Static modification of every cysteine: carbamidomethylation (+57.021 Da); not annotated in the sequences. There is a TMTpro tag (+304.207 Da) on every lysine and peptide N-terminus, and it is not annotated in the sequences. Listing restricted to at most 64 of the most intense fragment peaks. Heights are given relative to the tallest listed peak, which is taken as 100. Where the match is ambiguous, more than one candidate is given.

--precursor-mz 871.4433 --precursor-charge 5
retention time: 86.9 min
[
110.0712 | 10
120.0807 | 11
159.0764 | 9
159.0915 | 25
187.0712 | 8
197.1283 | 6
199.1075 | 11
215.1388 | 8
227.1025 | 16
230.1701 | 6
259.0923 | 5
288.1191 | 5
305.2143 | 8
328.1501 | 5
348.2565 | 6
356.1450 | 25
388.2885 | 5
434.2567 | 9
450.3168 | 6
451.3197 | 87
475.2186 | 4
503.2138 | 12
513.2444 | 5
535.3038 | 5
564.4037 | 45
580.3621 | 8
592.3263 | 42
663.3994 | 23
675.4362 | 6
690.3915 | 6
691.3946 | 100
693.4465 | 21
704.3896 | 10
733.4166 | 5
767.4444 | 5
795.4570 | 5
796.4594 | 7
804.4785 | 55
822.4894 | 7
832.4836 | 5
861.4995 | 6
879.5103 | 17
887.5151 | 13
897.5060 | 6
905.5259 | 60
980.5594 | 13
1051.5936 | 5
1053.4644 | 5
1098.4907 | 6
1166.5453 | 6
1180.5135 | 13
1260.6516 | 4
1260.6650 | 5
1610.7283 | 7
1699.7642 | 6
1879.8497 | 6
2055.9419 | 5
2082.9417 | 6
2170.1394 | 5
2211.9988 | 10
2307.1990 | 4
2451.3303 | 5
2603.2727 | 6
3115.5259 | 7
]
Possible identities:
* ETGVITPEEFVAAGDHLVHHCPTWQWATGEELK, 99%
Molecular formula: C184[13C]14H296N46[15N]4O58S
Monoisotopic mass: 4352.1821 Da
Precursor mass error: -0.5 ppm
Share of listed intensity explained: 80%
Protein's organism: Rattus norvegicus
Order not fixed by the main ion series: P7-E9, F10-V18, H20-W26
What each peak is:
y1+: 451.3197
y2+: 564.4037
y3+: 693.4465
y4+: 822.4894
y5+: 879.5103
y6+: 980.5594
y7+: 1051.5936
b1+: 434.2567
b2+: 535.3038
b3+: 592.3263
b4+: 691.3946
b5+: 804.4785
b6+: 905.5259
b9+: 1260.6650
b18+: 2170.1394
b19+: 2307.1990
y3-H2O+: 675.4362
y5-H2O+: 861.4995
b6-H2O+: 887.5151
a4+: 663.3994
internal-TG: 159.0764
internal-GE: 187.0712
internal-IT-H2O: 197.1283
internal-TP: 199.1075
internal-IT: 215.1388
internal-PE: 227.1025
internal-EE: 259.0923
internal-TGE: 288.1191
internal-TPE: 328.1501
internal-PEE: 356.1450
internal-PEEF: 503.2138
internal-PTWQ: 513.2444
immonium H: 110.0712
immonium F: 120.0807
immonium W: 159.0915
tag ion: 305.2143

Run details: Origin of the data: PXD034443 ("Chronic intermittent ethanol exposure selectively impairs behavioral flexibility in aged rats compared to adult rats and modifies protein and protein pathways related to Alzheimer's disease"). Sample species: Rattus norvegicus. Recorded for this sample: material: hippocampus; time: aged (70 weeks old at start); tmt mix: ethanol gavage and water gavage rats; fraction: 23. Protease for the digest: trypsin. Note that the instrument was Q Exactive HF.